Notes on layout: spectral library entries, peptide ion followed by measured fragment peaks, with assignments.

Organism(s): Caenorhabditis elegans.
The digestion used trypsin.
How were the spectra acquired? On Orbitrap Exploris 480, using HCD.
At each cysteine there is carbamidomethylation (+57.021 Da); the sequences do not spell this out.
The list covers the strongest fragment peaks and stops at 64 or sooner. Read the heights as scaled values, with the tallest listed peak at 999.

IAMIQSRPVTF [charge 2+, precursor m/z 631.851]
mass=120.08, height=105 imm. F
mass=129.10, height=40
mass=136.07, height=32
mass=157.13, height=325 a2
mass=166.09, height=134 y1
mass=169.13, height=43 internal-PV-CO
mass=172.11, height=37
mass=175.09, height=39 internal-AM-CO
mass=175.12, height=109
mass=185.13, height=635 b2
mass=197.13, height=37 internal-PV
mass=201.12, height=26 internal-VT
mass=203.08, height=38 internal-AM
mass=204.13, height=51
mass=217.14, height=265 internal-MI-CO
mass=242.15, height=46 internal-IQ
mass=245.13, height=88 internal-MI
mass=249.12, height=28 y2-H2O
mass=267.13, height=155 y2
mass=271.15, height=204
mass=288.20, height=579
mass=298.17, height=24 internal-PVT
mass=316.17, height=349 b3
mass=319.16, height=58
mass=343.16, height=22
mass=344.14, height=27
mass=372.20, height=22 internal-QSR
mass=373.19, height=24
mass=386.20, height=25
mass=401.25, height=46
mass=403.23, height=26
mass=429.24, height=64
mass=432.24, height=25
mass=444.23, height=22
mass=463.25, height=60 y4
mass=474.27, height=46 y8^2+
mass=613.34, height=31
mass=614.34, height=68
mass=616.32, height=40
mass=619.35, height=85 y5
mass=620.35, height=26
mass=661.32, height=22
mass=669.36, height=36
mass=706.39, height=428 y6
mass=706.54, height=29
mass=782.45, height=27
mass=790.36, height=30
mass=800.45, height=114 b7
mass=801.44, height=38
mass=812.44, height=43
mass=816.43, height=62 y7-H2O
mass=817.41, height=103 y7-NH3
mass=834.44, height=999 y7
mass=912.49, height=25
mass=913.49, height=55
mass=921.41, height=23
mass=947.53, height=524 y8
mass=968.56, height=50 a9
mass=984.52, height=31
mass=996.57, height=79 b9
mass=1036.42, height=68
mass=1078.57, height=451 y9
mass=1149.60, height=293 y10
mass=1150.62, height=124
Reliability: 99%

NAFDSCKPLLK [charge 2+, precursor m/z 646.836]
mass=120.08, height=626 imm. F
mass=129.10, height=213 y1-H2O
mass=130.09, height=187 y1-NH3
mass=133.04, height=30 imm. C(cam)
mass=141.06, height=190
mass=147.11, height=423 y1
mass=158.09, height=999 a2
mass=169.06, height=30 b2-NH3
mass=186.09, height=768 b2
mass=191.12, height=65 internal-AF-CO
mass=211.14, height=50 internal-PL
mass=219.11, height=36 internal-AF
mass=235.11, height=37 internal-FD-CO
mass=242.18, height=29 y2-H2O
mass=248.07, height=34 internal-SC
mass=260.20, height=179 y2
mass=263.10, height=69 internal-FD
mass=274.12, height=35
mass=288.13, height=41
mass=289.13, height=63 internal-CK
mass=315.14, height=41 b3-H2O
mass=316.13, height=61 b3-NH3
mass=324.23, height=66 internal-PLL
mass=333.15, height=302 b3
mass=334.15, height=44
mass=350.13, height=28 internal-FDS
mass=373.28, height=30 y3
mass=376.16, height=28 internal-SCK
mass=423.25, height=108 y7^2+
mass=431.15, height=31 b4-NH3
mass=448.18, height=66 b4
mass=452.32, height=71 y4-H2O
mass=470.33, height=565 y4
mass=480.76, height=105 y8^2+
mass=510.16, height=29 internal-FDSC
mass=535.21, height=27 b5
mass=545.29, height=53 y9-H2O^2+
mass=554.29, height=500 y9^2+
mass=586.30, height=33
mass=589.81, height=217 y10^2+
mass=594.80, height=103
mass=598.42, height=98 y5
mass=629.31, height=44
mass=629.81, height=52
mass=637.83, height=34 precursor-H2O^2+
mass=638.33, height=161
mass=638.82, height=101
mass=699.38, height=51
mass=701.32, height=37
mass=758.45, height=135 y6
mass=814.41, height=73
mass=823.34, height=28 b7
mass=845.49, height=416 y7
mass=848.39, height=49
mass=942.50, height=92 y8-H2O
mass=943.49, height=61 y8-NH3
mass=960.51, height=792 y8
mass=962.50, height=80
mass=1033.48, height=80 b9
mass=1089.57, height=49 y9-H2O
mass=1107.58, height=679 y9
mass=1146.56, height=69 b10
mass=1178.62, height=30 y10
mass=1188.60, height=34
Reliability: 99%

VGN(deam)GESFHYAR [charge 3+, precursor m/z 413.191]
mass=120.08, height=799 imm. F
mass=127.05, height=143
mass=129.10, height=307 a2
mass=145.06, height=85 internal-GN(deam)-CO
mass=147.11, height=88
mass=157.10, height=350 b2
mass=157.13, height=108
mass=173.05, height=301 internal-GN(deam)
mass=175.12, height=390 y1
mass=187.07, height=155 internal-GE
mass=204.13, height=102
mass=212.06, height=70
mass=230.08, height=145 internal-GN(deam)G
mass=233.16, height=579
mass=238.08, height=64
mass=246.15, height=368 y2
mass=273.64, height=236 y4^2+
mass=274.10, height=109 internal-GES
mass=302.10, height=171 internal-N(deam)GE
mass=305.18, height=126
mass=313.11, height=70
mass=331.12, height=71
mass=347.17, height=136 y5^2+
mass=359.12, height=86 internal-GN(deam)GE
mass=390.69, height=355 y6^2+
mass=391.20, height=136
mass=406.23, height=67
mass=409.22, height=797 y3
mass=446.21, height=104 y7-H2O^2+
mass=455.21, height=141 y7^2+
mass=483.72, height=888 y8^2+
mass=483.80, height=80
mass=513.31, height=178
mass=529.25, height=87 y4-NH3
mass=532.23, height=90
mass=532.73, height=250 y9-NH3^2+
mass=541.24, height=629 y9^2+
mass=546.27, height=999 y4
mass=551.74, height=75
mass=560.74, height=196 y10-H2O^2+
mass=566.26, height=766
mass=567.27, height=92
mass=569.75, height=816 y10^2+
mass=641.32, height=88
mass=679.34, height=154
mass=693.34, height=552 y5
mass=730.28, height=159
mass=780.38, height=809 y6
mass=808.30, height=62
mass=909.42, height=247 y7
mass=910.41, height=65
mass=966.43, height=304 y8
mass=1204.40, height=75
Reliability: 99%